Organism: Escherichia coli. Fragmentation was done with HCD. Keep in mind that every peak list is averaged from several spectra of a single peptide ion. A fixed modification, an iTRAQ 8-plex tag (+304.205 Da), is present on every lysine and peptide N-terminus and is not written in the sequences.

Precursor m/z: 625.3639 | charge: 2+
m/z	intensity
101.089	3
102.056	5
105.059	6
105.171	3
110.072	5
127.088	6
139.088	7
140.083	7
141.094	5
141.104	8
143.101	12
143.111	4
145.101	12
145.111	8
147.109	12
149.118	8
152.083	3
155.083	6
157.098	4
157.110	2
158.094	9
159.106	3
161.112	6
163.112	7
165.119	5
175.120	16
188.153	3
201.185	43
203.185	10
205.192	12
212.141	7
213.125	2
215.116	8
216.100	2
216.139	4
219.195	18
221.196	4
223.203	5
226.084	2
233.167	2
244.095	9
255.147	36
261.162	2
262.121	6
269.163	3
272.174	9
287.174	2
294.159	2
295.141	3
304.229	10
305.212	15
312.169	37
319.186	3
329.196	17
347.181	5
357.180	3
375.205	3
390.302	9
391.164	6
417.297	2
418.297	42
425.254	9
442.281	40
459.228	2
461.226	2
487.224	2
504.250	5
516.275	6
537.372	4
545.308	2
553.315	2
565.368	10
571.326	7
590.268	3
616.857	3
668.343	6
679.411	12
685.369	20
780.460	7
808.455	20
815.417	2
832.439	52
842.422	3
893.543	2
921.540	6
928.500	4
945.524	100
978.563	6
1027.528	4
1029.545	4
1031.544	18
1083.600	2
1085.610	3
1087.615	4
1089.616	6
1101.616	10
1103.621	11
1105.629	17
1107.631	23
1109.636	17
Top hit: LFNELGPR
Probability: 99%
Chemical formula: C50[13C]7H92N15[15N]O15
Calculated mass: 1248.7133 Da
Explained intensity: 43%
Bond coverage: 7 of 7
Protein's organism: Escherichia coli
Residues whose order the peaks leave open: none
Labelled peaks: 102.056 = imm(E), 157.110 = y1-H2O, 158.094 = y1-NH3, 175.120 = y1, 255.147 = y2-NH3, 272.174 = y2, 305.212 = intact tag, 312.169 = y3-NH3, 329.196 = y3, 357.180 = int NEL, 390.302 = a1, 391.164 = int FNE, 418.297 = b1, 425.254 = y4-NH3, 442.281 = y4, 504.250 = int FNEL, 537.372 = a2, 553.315 = y5-H2O, 565.368 = b2, 571.326 = y5, 616.857 = p-NH3 2+, 668.343 = y6-NH3, 679.411 = b3, 685.369 = y6, 780.460 = a4, 808.455 = b4, 815.417 = y7-NH3, 832.439 = y7, 893.543 = a5, 921.540 = b5, 978.563 = b6